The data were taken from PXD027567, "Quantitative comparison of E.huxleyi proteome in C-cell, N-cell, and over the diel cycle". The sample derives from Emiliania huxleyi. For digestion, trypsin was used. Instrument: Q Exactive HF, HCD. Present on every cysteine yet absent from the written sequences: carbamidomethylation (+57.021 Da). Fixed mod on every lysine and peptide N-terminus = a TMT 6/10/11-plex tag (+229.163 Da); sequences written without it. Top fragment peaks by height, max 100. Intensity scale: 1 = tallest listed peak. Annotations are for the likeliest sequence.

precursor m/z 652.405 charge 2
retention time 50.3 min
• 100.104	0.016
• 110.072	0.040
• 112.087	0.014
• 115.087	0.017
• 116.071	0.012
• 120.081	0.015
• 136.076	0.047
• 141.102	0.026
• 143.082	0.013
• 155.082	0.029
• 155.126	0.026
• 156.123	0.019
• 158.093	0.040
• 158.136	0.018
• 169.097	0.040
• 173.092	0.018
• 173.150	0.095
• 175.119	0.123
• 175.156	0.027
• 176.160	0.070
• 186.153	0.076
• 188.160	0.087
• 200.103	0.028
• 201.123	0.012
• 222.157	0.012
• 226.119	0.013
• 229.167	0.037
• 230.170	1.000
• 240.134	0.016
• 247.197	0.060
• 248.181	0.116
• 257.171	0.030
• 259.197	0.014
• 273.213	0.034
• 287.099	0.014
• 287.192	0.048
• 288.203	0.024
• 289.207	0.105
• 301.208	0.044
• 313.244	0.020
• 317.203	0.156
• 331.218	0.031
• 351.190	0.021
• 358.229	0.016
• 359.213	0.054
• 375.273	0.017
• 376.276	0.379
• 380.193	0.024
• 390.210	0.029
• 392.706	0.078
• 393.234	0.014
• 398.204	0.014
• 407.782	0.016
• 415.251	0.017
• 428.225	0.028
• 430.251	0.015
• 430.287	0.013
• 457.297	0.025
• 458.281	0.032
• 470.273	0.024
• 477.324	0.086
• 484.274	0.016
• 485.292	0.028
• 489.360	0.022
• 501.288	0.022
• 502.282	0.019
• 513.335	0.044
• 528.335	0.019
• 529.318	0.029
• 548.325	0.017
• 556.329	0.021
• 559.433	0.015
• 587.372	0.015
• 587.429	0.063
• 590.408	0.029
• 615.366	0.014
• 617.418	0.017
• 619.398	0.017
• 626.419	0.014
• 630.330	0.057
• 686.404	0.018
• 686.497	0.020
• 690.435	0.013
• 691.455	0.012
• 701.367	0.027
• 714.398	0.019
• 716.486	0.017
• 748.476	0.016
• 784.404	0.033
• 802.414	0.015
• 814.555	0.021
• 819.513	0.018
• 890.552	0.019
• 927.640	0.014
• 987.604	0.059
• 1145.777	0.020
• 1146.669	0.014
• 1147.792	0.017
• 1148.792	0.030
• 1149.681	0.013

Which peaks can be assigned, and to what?
376.276 (y1), 477.324 (y2), 590.408 (y3), 691.455 (y4), 748.476 (y5), 819.513 (y6), 890.552 (y7), 987.604 (y8), 317.203 (b1), 485.292 (b3), 556.329 (b4), 714.398 (b6), 289.207 (a1), 457.297 (a3), 528.335 (a4), 686.404 (a6), 200.103 (internal-AAG), 240.134 (internal-PAA), 398.204 (internal-PAAGT), 230.170 (intact tag)

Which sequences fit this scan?
- SPAAGTITK (0.99)

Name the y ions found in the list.
y1, y2, y3, y4, y5, y6, y7 and y8.

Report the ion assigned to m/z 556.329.
m/z 556.329: b4, the first 4 residues (SPAA), charge 1+.

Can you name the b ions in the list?
b1, b3, b4 and b6.